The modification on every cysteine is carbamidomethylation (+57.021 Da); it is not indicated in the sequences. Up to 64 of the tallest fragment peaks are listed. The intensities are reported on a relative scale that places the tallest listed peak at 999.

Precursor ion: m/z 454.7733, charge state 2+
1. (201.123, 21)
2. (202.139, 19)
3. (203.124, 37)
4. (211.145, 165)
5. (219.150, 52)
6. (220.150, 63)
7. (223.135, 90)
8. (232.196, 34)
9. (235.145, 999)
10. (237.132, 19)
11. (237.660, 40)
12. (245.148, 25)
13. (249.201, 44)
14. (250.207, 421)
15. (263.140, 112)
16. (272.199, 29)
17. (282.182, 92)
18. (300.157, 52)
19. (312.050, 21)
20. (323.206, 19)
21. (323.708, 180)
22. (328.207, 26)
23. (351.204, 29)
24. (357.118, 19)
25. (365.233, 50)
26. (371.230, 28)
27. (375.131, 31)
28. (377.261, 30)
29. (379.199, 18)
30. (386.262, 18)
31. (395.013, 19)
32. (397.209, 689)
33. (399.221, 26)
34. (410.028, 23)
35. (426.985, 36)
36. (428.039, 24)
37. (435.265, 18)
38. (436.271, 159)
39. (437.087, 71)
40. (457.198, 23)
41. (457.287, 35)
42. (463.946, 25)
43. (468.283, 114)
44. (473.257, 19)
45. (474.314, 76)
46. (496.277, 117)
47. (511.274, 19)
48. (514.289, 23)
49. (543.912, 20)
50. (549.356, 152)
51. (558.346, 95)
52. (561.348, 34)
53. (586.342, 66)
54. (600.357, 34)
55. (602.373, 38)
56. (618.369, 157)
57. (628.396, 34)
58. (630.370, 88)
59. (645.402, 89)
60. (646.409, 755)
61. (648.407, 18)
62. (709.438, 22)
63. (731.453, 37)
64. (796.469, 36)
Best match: YVPLADVK[+4.0251] (prob. 99%)
PTMs: a SILAC label on K8
Mass error: +0.4 ppm
Explained intensity: 67%
Bond coverage: 5 of 7
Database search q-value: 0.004
From protein: Lamina-associated polypeptide 2, isoforms beta/gamma (TMPO, P42167)
Protein positions: 394-401
Protein's organism: Homo sapiens
Measured neutral mass: 907.532 Da
Fragment ions:
211.145 → internal PL
232.196 → y2-H2O
235.145 → a2
250.207 → y2
263.140 → b2
282.182 → internal PLA
300.157 → internal LAD
323.708 → y6^2
365.233 → y3
397.209 → internal PLAD
436.271 → y4
496.277 → internal PLADV
549.356 → y5
628.396 → y6-H2O
646.409 → y6

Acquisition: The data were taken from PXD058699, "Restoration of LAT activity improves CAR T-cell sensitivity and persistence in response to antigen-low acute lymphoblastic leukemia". The sample analysed here came from Homo sapiens. The sample: strain: Jurkat (CD22BBz CAR clone) co-incubated with NALM6; material: cells; time: 15 min co-incubation; extract: phosphopeptides (TiO2 and Fe-NTA enrichment); fraction: high pH fraction 11. Cleavage enzyme: trypsin. The peptide ions were fragmented by HCD; the mass spectrometer was Q Exactive HF-X.